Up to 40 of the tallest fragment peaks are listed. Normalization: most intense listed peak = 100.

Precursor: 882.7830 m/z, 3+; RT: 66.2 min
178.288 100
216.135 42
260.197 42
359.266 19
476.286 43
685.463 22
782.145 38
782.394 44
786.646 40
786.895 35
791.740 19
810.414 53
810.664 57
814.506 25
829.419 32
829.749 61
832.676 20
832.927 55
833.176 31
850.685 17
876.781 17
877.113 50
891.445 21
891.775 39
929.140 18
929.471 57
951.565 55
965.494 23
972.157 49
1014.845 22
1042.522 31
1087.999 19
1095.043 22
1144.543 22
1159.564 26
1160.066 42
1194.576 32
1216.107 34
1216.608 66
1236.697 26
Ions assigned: 216.135 [b2], 260.197 [y2], 359.266 [y3], 476.286 [y8++], 685.463 [y6], 814.506 [y7], 876.781 [precursor-H2O+++], 877.113 [precursor-NH3+++], 951.565 [y8], 965.494 [y17++], 1087.999 [b19++], 1144.543 [b20++], 1159.564 [y20++], 1160.066 [y20++ 13C], 1216.107 [y21++], 1216.608 [y21++ 13C], 1236.697 [y11]
First choice: SKLE(me)NMFANMTEGEVHEVNIVLK
P(correct): 15%
Close rivals: SKLENMFANMTE(me)GEVHEVNIVLK, probability 15%
The doubt is over which residue is modified.
Neutral mass: 2645.327 Da

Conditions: Species: Escherichia coli. Conditions of this sample: fraction: peptide SEC fraction 7. Digested with trypsin. Acquired on Orbitrap Fusion Lumos with HCD.